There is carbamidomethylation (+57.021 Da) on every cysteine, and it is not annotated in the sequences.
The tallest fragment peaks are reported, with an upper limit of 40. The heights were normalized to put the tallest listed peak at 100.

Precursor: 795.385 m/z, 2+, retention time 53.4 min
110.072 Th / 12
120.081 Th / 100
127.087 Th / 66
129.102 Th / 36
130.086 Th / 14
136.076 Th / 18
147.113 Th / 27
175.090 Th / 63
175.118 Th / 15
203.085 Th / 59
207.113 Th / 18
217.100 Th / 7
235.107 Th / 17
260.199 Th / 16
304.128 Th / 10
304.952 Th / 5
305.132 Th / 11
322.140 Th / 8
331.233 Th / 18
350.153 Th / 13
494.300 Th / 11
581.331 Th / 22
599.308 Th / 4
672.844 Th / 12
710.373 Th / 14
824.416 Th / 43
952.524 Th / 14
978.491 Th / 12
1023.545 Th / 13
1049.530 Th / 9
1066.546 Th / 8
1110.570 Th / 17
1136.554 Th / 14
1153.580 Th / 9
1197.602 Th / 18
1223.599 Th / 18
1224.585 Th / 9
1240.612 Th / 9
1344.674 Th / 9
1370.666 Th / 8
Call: no peptide assigned
Measured neutral mass: 1588.755 Da

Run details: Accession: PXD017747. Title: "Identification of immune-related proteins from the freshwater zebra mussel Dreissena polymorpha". Origin (species): Dreissena polymorpha. The peptides result from digestion with trypsin. Spectra from Q Exactive HF.